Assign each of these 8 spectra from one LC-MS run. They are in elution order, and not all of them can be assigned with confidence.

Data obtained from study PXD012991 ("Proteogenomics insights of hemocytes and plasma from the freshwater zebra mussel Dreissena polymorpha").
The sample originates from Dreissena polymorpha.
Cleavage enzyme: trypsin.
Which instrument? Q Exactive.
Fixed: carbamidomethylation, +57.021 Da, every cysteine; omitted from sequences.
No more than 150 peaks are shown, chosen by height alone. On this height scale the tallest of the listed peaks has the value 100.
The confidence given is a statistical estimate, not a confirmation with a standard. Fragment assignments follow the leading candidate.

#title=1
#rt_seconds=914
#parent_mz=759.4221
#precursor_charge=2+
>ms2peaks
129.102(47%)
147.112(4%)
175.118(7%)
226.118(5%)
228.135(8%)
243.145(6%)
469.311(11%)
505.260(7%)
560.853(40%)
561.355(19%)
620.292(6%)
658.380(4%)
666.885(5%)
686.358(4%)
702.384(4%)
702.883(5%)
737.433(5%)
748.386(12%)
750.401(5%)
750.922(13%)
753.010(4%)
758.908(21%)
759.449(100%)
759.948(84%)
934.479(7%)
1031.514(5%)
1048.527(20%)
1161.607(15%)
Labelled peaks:
- 129.102: y1-H2O
- 1048.527: y9
- 1161.607: y10
- 748.386: y6
- 469.311: b4
- 228.135: b2
- 934.479: y8
- 505.260: y4
- 620.292: y5
- 243.145: int NK
- 1031.514: y9-NH3
- 750.401: precursor-NH3^2+
- 702.883: y12^2+ 13C
- 702.384: y12^2+
- 147.112: y1
Hits:
1) INKLNSVKDTEQK selected as M+1 (0.99)
PTMs: none; Calculated mass: 1515.8257 Da; Protein match: ATP-binding cassette sub-family E member 1 (DPMN_111831, A0A9D4KFP3); Protein's organism: Dreissena polymorpha; Residues whose order the peaks leave open: S6-V7, T10-Q12

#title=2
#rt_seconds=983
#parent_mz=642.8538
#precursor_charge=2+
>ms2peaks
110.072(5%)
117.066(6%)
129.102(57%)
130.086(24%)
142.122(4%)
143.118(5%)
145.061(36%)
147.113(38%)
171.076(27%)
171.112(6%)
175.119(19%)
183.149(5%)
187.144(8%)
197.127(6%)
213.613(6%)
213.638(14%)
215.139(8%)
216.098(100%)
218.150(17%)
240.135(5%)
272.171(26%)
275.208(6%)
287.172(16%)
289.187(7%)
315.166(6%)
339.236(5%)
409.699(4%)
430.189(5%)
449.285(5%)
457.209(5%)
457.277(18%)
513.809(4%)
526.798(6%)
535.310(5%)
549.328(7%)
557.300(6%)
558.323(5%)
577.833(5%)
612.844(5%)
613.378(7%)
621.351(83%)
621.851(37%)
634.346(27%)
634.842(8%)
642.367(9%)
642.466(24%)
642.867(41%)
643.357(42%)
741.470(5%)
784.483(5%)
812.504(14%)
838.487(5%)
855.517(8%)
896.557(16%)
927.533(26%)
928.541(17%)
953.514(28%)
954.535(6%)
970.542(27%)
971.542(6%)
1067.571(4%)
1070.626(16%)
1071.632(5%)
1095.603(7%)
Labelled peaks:
- 216.098: b3
- 129.102: y1-H2O
- 147.113: y1
- 145.061: b2
- 953.514: y9-NH3
- 970.542: y9
- 634.346: precursor-NH3^2+
- 130.086: y1-NH3
- 457.277: y5
- 218.150: y2
- 287.172: a4
- 855.517: y8
- 634.842: precursor-NH3^2+ 13C
- 289.187: y3
- 613.378: y6
- 315.166: b4
- 971.542: y9 13C
- 117.066: a2
- 526.798: y10-NH3^2+
- 171.112: int AV
- 535.310: y10^2+
- 784.483: y7
- 240.135: int PAA
- 430.189: b5
- 143.118: int AV-CO
- 838.487: y8-NH3
Hits:
1) SGAVDAK(+43.01)RPAAAK (0.85)
2) something unlisted (0.15)
PTMs: carbamylation on K7; Calculated mass: 1283.6946 Da; Protein match: Large ribosomal subunit protein uL4 C-terminal domain-containing protein (DPMN_106586, A0A9D4QJX5); Protein's organism: Dreissena polymorpha; Residues whose order the peaks leave open: S1-G2, P9-A10

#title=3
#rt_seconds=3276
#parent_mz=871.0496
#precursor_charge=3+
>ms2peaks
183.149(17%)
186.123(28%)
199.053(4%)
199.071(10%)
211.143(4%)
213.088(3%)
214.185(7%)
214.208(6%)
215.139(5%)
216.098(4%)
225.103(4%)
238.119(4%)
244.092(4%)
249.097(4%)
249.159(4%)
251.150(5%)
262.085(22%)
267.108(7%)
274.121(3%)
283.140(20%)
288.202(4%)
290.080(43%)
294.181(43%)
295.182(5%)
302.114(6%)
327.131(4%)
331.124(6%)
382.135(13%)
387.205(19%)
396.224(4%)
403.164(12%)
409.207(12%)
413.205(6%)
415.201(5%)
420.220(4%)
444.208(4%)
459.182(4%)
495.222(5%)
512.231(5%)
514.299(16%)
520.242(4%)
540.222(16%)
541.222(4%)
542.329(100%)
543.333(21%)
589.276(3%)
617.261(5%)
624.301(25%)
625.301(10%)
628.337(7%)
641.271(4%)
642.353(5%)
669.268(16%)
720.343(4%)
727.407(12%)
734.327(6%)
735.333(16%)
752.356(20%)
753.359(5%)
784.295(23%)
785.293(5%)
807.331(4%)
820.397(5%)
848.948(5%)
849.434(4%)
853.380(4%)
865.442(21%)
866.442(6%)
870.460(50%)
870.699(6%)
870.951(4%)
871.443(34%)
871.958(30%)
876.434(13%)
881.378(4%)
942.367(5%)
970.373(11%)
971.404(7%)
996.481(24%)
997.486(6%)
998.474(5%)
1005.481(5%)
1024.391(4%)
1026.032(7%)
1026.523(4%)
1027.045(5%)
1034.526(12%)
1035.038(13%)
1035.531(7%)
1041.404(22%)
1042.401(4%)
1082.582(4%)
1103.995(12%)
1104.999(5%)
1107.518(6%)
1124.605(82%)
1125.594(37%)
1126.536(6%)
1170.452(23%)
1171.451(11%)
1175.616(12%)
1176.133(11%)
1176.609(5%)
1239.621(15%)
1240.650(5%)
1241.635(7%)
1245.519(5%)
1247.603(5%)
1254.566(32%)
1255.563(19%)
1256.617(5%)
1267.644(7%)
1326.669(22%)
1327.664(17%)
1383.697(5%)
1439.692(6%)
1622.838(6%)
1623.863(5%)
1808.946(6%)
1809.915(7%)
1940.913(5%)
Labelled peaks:
- 294.181: y2
- 290.080: b2
- 1254.566: y10
- 624.301: y5
- 996.481: y8
- 1170.452: b9
- 784.295: b6
- 262.085: a2
- 1041.404: b8
- 865.442: y7
- 752.356: y6
- 1255.563: y10 13C
- 669.268: b5
- 540.222: b4
- 735.333: y6-NH3
- 382.135: int HED
- 403.164: b3
- 409.207: y3
- 1103.995: y18^2+
- 970.373: b7
- 1171.451: b9 13C
- 625.301: y5 13C
- 1439.692: y12
- 866.442: y7 13C
- 331.124: int SQD
- 1107.518: y9-H2O
- 997.486: y8 13C
- 820.397: y14^2+
- 785.293: b6 13C
- 512.231: a4
- 295.182: y2 13C
- 495.222: int IHED
- 753.359: y6 13C
- 1042.401: b8 13C
- 807.331: b13^2+
- 459.182: int QSQD
- 444.208: int EGKE
- 641.271: a5
- 720.343: y12^2+
- 541.222: b4 13C
- 520.242: y4-NH3
Hits:
1) CEIHEDWAEGKEEMLQSQDFK selected as M+2 (0.99)
PTMs: only the fixed ones; Calculated mass: 2608.1210 Da; Protein match: F-actin cross-linking protein (DPMN_090261, A0A9D4KXE1); Protein's organism: Dreissena polymorpha; Residues whose order the peaks leave open: C1-E2, G10-K11, S17-Q18, F20-K21

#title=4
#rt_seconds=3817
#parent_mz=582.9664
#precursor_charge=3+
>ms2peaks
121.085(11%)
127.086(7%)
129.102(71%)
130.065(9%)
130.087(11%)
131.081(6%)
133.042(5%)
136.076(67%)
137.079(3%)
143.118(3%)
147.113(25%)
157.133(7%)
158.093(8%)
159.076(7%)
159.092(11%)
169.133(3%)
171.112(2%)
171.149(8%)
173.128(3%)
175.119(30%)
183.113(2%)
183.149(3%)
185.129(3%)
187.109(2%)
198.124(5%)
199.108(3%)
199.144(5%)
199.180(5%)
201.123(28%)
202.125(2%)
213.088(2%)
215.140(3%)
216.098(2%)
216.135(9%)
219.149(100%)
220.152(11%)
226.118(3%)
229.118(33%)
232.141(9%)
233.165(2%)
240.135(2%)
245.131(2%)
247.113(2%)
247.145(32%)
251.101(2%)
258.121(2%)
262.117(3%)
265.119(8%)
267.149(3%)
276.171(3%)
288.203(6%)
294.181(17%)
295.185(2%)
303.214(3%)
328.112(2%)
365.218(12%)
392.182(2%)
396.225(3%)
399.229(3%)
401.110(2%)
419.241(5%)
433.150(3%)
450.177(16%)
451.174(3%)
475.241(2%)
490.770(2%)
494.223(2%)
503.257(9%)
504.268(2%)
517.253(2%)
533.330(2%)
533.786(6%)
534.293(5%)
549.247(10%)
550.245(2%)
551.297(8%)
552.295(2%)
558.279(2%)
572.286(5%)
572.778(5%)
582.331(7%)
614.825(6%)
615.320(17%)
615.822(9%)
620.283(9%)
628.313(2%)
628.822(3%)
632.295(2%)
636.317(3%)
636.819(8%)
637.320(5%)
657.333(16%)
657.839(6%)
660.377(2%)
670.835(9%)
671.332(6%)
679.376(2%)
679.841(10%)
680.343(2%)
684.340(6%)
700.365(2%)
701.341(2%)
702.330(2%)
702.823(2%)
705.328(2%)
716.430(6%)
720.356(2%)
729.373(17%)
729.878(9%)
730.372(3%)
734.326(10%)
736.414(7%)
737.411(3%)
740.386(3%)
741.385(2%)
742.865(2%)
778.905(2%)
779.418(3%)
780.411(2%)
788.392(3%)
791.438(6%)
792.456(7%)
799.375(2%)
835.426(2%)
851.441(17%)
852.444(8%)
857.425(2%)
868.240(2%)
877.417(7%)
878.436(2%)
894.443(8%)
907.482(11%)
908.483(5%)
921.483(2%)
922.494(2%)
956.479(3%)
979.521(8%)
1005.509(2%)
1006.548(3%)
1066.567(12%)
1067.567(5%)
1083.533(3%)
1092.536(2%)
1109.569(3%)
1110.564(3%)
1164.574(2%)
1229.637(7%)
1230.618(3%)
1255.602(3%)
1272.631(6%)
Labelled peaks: no ion series assigned
Hits: unassigned

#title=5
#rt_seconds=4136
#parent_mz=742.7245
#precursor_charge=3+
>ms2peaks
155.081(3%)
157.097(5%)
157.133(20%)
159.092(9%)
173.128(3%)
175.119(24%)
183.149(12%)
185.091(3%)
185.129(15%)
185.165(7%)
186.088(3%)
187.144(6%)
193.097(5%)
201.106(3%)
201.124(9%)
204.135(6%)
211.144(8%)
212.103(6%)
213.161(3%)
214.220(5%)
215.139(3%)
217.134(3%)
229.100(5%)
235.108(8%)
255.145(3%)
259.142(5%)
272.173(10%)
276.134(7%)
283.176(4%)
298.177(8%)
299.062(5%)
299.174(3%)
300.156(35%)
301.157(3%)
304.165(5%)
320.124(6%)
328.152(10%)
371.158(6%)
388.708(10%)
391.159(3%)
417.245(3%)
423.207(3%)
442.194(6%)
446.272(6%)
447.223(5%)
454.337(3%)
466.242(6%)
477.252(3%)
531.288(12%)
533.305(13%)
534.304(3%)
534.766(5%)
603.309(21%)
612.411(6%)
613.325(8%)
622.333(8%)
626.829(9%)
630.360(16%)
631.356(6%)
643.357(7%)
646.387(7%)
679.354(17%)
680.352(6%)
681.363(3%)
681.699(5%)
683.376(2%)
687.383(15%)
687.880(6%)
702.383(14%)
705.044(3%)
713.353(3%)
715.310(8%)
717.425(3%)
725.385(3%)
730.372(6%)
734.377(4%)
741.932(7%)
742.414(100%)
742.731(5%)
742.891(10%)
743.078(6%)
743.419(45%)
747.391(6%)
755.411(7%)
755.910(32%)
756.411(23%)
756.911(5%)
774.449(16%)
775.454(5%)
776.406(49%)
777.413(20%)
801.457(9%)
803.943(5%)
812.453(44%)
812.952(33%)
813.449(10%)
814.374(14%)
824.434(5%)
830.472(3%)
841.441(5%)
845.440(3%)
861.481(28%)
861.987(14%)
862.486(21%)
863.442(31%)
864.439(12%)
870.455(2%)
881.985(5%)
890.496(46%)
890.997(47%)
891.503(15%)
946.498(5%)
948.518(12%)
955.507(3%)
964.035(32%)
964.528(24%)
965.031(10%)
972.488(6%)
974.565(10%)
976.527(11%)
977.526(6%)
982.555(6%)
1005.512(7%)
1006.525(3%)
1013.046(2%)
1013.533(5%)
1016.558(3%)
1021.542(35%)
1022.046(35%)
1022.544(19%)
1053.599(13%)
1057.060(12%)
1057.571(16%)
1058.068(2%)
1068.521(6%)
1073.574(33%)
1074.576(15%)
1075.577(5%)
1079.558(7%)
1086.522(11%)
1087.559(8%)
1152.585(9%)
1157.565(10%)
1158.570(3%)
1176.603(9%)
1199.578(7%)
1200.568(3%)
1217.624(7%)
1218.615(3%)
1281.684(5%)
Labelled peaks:
- 776.406: y8
- 1073.574: y11
- 863.442: y9
- 175.119: y1
- 777.413: y8 13C
- 679.354: y7
- 1074.576: y11 13C
- 864.439: y9 13C
- 976.527: y10
- 388.708: y8^2+
- 1152.585: b9
- 622.333: y6
- 1005.512: b8
- 680.352: y7 13C
- 977.526: a8
- 466.242: y4
- 1075.577: y11 13C2
- 725.385: b12^2+
- 845.440: y9-H2O
Hits:
1) KKDPNFFQFPLSPGGVAYGR selected as M+1 (0.90)
PTMs: none; Calculated mass: 2224.1429 Da; Protein match: NADH dehydrogenase [ubiquinone] 1 beta subcomplex subunit 9 (DPMN_173401, A0A9D4IHJ2); Protein's organism: Dreissena polymorpha; Residues whose order the peaks leave open: K1-Q8, G15-V16, A17-G19

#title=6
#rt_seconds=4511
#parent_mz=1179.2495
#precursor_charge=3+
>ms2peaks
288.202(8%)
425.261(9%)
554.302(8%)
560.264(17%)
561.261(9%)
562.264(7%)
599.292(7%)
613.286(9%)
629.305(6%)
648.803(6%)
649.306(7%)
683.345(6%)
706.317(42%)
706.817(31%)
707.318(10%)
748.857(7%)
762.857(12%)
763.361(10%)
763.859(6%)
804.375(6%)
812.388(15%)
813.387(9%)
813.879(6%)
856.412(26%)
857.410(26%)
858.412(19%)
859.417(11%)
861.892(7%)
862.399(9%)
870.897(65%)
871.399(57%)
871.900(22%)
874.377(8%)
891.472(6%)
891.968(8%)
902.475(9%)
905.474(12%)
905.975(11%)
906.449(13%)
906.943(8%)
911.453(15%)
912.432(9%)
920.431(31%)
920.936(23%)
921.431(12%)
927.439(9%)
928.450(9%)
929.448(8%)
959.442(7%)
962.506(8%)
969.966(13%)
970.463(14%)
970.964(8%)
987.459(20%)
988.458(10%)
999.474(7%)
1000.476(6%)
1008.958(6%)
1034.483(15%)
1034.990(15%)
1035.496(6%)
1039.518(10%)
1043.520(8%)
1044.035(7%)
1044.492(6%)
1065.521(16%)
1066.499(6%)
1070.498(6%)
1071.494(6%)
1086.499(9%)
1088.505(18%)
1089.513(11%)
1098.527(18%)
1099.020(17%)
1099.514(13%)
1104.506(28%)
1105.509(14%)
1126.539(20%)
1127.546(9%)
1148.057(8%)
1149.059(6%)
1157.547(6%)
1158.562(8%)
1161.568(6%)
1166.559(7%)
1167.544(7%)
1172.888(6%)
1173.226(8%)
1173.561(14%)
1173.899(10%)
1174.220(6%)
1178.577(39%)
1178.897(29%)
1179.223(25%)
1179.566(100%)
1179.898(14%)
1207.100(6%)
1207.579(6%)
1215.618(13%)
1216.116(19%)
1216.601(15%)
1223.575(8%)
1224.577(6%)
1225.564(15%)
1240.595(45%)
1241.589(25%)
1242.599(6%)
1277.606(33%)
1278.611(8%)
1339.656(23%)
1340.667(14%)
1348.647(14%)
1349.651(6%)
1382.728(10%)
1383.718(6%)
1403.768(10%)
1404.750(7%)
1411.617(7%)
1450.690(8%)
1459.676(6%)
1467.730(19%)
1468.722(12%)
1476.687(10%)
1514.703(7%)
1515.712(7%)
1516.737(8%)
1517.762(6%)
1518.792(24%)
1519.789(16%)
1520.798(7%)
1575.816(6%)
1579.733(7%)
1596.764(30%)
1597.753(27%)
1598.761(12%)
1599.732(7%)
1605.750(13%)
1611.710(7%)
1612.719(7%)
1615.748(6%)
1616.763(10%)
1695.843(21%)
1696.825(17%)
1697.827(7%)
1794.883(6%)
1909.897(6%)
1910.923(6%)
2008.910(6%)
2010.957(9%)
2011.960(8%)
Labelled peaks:
- 1178.577: precursor^3+
- 920.431: y7
- 1104.506: y9
- 1518.792: b14
- 1126.539: y30^3+
- 1216.116: b22^2+ 13C
- 1519.789: b14 13C
- 1105.509: y9 13C
- 1173.561: precursor-NH3^3+ 13C2
- 1215.618: b22^2+
- 921.431: y7 13C
- 905.474: b17^2+
- 905.975: b17^2+ 13C
- 1403.768: b13
- 1173.899: precursor-NH3^3+ 13C3
- 1086.499: y9-H2O
- 1173.226: precursor-NH3^3+ 13C
- 554.302: b5-NH3
- 1520.798: b14 13C2
- 599.292: y4
- 999.474: y17-H2O^2+
- 1612.719: y13 13C
- 1611.710: y13
- 1172.888: precursor-NH3^3+
- 1575.816: b15
Hits:
1) RPFGLSALIIGYDDGPHLYQTDPSGTYHEWK selected as M+2 (0.75)
2) something unlisted (0.25)

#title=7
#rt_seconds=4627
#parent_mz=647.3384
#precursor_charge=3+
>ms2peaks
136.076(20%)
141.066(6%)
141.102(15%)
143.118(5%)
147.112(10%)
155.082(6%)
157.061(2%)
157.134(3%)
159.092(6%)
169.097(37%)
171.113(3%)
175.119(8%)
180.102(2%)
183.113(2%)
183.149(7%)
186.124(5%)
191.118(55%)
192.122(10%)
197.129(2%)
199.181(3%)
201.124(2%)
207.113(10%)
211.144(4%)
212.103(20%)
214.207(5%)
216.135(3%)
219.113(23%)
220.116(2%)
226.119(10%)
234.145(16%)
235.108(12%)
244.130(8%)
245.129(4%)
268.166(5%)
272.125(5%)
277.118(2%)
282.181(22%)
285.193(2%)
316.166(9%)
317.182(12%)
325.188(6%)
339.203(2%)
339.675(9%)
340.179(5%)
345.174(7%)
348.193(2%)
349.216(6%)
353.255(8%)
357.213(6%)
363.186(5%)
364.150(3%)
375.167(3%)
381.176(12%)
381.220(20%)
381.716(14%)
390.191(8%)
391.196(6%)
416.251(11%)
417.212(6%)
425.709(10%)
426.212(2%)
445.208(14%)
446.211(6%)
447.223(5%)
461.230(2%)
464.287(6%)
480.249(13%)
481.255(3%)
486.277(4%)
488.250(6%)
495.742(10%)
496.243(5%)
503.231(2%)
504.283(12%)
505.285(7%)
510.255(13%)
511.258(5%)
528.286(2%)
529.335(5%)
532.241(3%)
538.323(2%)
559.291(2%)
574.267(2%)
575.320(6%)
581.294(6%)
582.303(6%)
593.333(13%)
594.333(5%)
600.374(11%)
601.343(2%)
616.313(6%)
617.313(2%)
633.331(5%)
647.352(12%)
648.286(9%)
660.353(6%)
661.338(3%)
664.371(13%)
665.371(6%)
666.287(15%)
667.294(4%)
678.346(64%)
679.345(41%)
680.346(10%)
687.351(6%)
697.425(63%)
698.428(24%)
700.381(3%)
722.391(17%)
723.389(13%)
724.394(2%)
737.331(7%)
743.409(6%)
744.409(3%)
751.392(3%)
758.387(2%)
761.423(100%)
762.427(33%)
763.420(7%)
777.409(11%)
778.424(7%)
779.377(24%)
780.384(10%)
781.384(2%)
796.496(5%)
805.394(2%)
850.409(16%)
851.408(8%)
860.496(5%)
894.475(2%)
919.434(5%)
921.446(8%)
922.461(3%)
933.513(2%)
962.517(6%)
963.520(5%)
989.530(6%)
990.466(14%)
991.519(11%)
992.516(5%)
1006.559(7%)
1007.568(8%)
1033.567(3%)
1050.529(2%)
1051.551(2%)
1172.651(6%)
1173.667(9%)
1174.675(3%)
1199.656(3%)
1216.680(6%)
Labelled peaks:
- 761.423: y7
- 697.425: y7-CH4SO
- 762.427: y7 13C
- 698.428: y7-CH4SO 13C
- 779.377: b7
- 282.181: int PAL
- 381.220: y7^2+
- 136.076: Y immonium
- 234.145: y2
- 850.409: b8
- 666.287: b6
- 990.466: b10-H2O
- 664.371: y6
- 593.333: y5
- 480.249: y4
- 235.108: b2
- 381.176: y3
- 317.182: y3-CH4SO
- 416.251: y4-CH4SO
- 600.374: y6-CH4SO
- 780.384: b7 13C
- 207.113: a2
- 147.112: y1
- 851.408: b8 13C
- 921.446: b9
- 575.320: y5-H2O
- 665.371: y6 13C
- 743.409: y7-H2O
- 349.216: y7-CH4SO^2+
- 529.335: y5-CH4SO
- 268.166: int AVP
- 860.496: y8
- 796.496: y8-CH4SO
- 594.333: y5 13C
- 667.294: b6 13C
- 216.135: y2-H2O
- 744.409: y7-H2O 13C
- 481.255: y4 13C
- 364.150: y3-NH3
- 781.384: b7 13C2
- 528.286: int PALVM(+15.99)
- 348.193: b3
- 339.203: int AVPA
Hits:
1) YALCSALAASAVPALVM(+15.99)SK selected as M+1 (0.99)
PTMs: oxidation on M17; Calculated mass: 1937.9955 Da; Protein match: Large ribosomal subunit protein uL4 C-terminal domain-containing protein (DPMN_106586, A0A9D4QJX5); Protein's organism: Dreissena polymorpha; Residues whose order the peaks leave open: Y1-A2, C4-A6, S10-A11

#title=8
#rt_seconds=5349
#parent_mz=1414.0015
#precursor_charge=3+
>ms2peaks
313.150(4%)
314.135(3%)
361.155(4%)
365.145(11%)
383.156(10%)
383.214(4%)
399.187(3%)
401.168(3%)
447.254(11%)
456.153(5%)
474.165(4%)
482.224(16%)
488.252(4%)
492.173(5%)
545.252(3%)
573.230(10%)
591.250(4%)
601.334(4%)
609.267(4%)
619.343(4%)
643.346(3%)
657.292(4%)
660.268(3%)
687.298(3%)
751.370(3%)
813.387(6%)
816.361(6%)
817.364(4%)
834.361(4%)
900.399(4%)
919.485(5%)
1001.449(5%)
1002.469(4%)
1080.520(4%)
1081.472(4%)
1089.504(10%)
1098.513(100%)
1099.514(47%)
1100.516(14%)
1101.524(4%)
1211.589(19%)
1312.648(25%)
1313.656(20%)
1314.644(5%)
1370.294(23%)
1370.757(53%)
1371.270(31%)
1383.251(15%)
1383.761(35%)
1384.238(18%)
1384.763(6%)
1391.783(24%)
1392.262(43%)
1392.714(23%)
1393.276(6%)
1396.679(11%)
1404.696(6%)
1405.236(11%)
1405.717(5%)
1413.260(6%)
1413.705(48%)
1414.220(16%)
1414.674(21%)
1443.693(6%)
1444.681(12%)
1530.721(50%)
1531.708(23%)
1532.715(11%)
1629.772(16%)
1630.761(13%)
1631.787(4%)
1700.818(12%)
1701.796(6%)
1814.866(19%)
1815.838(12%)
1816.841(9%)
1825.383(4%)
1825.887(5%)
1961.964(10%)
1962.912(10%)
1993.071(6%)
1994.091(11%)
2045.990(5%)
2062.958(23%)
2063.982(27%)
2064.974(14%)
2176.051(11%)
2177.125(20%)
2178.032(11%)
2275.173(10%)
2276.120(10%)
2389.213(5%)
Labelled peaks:
- 1098.513: y10
- 1530.721: y14
- 1099.514: y10 13C
- 1312.648: y12
- 2062.958: y19
- 1313.656: y12 13C
- 1211.589: y11
- 1814.866: y17
- 1629.772: y15
- 1100.516: y10 13C2
- 1815.838: y34-NH3^2+
- 1700.818: y16
- 2176.051: y20
- 365.145: int YSN
- 573.230: b5-H2O
- 2275.173: y21
- 1961.964: y18
- 1443.693: y13
- 813.387: y7
- 816.361: b8-H2O
- 1001.449: y9
- 2045.990: y19-NH3
- 492.173: b4
- 657.292: y5
- 1101.524: y10 13C3
- 834.361: b8
- 383.214: y3
- 1081.472: y10-NH3
- 817.364: b8-H2O 13C
- 474.165: b4-H2O
- 1080.520: y10-H2O
- 361.155: int TCV
- 900.399: y8
- 591.250: b5
- 660.268: b6-H2O
- 314.135: b3-H2O
Hits:
1) ETTCVSGVESAAYSNYMLVITFNAVSMTLPTSGVCNHAR selected as M+2 (0.80)
2) ETTCVSGVESAAYSNYMLVITFN(+0.98)AVSMTLPTSGVCNHAR selected as M+1 (0.15)
The extra dalton could be deamidation or an isotope peak.
Protein match: Uncharacterized protein (DPMN_171593, A0A9D4E1G3); Protein's organism: Dreissena polymorpha